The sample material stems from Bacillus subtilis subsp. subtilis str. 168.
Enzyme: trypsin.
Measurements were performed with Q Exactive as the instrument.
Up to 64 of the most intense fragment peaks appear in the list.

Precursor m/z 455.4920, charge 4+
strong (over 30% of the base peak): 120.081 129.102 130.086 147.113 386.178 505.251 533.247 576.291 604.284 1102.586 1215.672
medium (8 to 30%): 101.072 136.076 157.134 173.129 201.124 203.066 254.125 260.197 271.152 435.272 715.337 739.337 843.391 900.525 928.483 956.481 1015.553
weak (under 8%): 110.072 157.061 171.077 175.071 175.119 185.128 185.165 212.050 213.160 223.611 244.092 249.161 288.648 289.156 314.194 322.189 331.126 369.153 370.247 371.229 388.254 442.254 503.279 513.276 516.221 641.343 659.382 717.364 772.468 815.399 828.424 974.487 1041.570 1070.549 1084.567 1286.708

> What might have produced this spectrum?
NRDFALSDQIRDQLK 0.99

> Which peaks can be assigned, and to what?
101.07 = imm(Q); 120.08 = imm(F); 129.10 = y1-H2O; 130.09 = y1-NH3; 147.11 = y1; 157.13 = int(AL-CO); 173.13 = int(LS-CO); 175.07 = int(SD-CO); 185.13 = int(AL); 201.12 = int(LS); 203.07 = int(SD); 244.09 = int(DQ); 254.13 = b2-NH3; 260.20 = y2; 271.15 = b2; 331.13 = int(SDQ); 369.15 = b3-NH3; 370.25 = y3-H2O; 371.23 = y3-NH3; 386.18 = b3; 388.25 = y3; 442.25 = y7-NH3++; 503.28 = y4; 505.25 = a4; 513.28 = int(DQIR); 516.22 = b4-NH3; 533.25 = b4; 576.29 = a5; 604.28 = b5; 659.38 = y5; 717.36 = b6; 772.47 = y6; 900.53 = y7; 1015.55 = y8; 1084.57 = y9-H2O; 1102.59 = y9; 1215.67 = y10; 1286.71 = y11

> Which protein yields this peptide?
Cysteine--tRNA ligase (cysS, Q06752), residues 433 to 447.

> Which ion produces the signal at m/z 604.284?
The ion at m/z 604.284 is b5, corresponding to the first 5 residues (NRDFA), charge 1+.

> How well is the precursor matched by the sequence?
Calculation gives m/z 455.4919, hence an error of +0.3 ppm.

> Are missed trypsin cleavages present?
2, namely after R2 and R11.